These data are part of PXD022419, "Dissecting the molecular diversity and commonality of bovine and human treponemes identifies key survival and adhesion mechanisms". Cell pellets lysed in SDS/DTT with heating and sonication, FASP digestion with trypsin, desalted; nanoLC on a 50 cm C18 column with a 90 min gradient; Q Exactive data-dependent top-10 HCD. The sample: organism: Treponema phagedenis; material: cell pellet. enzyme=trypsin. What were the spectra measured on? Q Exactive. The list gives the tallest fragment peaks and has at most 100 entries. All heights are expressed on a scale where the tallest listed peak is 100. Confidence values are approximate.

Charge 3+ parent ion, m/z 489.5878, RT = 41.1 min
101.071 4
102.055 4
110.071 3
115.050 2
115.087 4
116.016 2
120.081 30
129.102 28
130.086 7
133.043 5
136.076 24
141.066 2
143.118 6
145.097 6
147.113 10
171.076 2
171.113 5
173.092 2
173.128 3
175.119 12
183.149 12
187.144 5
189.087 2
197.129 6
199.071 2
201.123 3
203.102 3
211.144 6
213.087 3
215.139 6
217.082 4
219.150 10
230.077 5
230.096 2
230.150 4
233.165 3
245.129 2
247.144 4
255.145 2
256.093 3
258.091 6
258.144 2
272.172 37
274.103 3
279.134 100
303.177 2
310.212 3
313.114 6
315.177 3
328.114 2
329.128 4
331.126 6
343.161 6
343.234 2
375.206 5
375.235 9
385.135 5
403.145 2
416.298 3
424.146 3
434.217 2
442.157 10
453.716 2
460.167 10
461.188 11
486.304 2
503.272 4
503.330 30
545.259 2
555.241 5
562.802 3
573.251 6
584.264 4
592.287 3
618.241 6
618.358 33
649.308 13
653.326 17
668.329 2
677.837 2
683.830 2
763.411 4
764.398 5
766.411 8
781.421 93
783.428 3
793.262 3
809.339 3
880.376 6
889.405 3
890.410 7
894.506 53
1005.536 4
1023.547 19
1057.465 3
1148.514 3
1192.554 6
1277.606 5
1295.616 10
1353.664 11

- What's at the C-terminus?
  Lysine, symbol K.

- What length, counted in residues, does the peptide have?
  It has 13 residues.

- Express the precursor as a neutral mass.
  1465.742 Da, the result of (m/z minus 1.00728) times 3.

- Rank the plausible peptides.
  LGGDTEIYDSLRK
Probability correct: 99%

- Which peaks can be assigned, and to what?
  * 147.113 = y1
* 416.298 = y3
* 503.330 = y4
* 618.358 = y5
* 781.421 = y6
* 894.506 = y7
* 1023.547 = y8
* 562.802 = y9²⁺
* 1353.664 = y12
* 171.113 = b2
* 343.161 = b4
* 573.251 = b6
* 129.102 = y1-H2O
* 130.086 = y1-NH3
* 486.304 = y4-NH3
* 763.411 = y6-H2O
* 764.398 = y6-NH3
* 1005.536 = y8-H2O
* 503.272 = y8-H2O²⁺
* 555.241 = b6-H2O
* 668.329 = b7-H2O
* 143.118 = a2
* 545.259 = a6
* 230.077 = int(GGD)
* 256.093 = int(GDT-H2O)
* 274.103 = int(GDT)
* 331.126 = int(GGDT)
* 403.145 = int(GDTE)
* 102.055 = immonium E
* 136.076 = immonium Y
Apparently also in the isolation window: ITIPC(+57.02)AC(+57.02)GGTMQR (3+, m/z 488.90): y1 175.119, b2 215.139, y2 303.177, y3 434.217, y5 592.287, y6 649.308, y7 809.339, y8 880.376